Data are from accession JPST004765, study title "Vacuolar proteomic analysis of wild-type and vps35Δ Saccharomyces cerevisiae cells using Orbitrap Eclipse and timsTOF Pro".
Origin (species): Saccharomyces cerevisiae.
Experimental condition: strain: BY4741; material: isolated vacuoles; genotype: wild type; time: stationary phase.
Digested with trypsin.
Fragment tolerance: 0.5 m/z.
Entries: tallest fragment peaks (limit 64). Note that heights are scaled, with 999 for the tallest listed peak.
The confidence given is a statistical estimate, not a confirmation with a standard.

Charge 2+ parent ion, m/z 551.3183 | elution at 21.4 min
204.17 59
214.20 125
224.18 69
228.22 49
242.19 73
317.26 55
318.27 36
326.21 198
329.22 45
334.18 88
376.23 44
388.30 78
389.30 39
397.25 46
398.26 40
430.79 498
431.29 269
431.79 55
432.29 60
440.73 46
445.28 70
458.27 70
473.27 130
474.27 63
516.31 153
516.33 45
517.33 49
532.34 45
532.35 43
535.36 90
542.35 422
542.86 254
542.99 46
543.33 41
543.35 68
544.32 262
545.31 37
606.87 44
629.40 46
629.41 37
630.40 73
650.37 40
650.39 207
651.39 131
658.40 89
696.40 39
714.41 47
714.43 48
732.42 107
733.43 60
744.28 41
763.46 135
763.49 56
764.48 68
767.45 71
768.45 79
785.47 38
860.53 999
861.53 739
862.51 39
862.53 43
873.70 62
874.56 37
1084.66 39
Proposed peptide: QLPLDFALGK, 99%
Modified residues: none | Elemental formula: C52H84N12O14 | Precursor mass error: -0.9 ppm | Matched intensity: 42% | Bonds covered: 7 of 9 | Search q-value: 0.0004 | Protein: Ferrochelatase, mitochondrial (HEM15, P16622) | Precursor neutral mass: 1100.622 Da | Specificity: one end was not made by the enzyme | Stretches of unproven order: Q1-L2, G9-K10
Matched peaks: {"y2+": 204.17, "a2+": 214.20, "b2-H2O+": 224.18, "b2+": 242.19, "y3+": 317.26, "y4+": 388.30, "y8++": 430.79, "y5+": 535.36, "parent-H2O++": 542.35, "y6+": 650.39, "b6-H2O+": 696.40, "b6+": 714.43, "y7+": 763.46, "b7-H2O+": 767.45, "b7-NH3+": 768.45, "b7+": 785.47, "y8+": 860.53}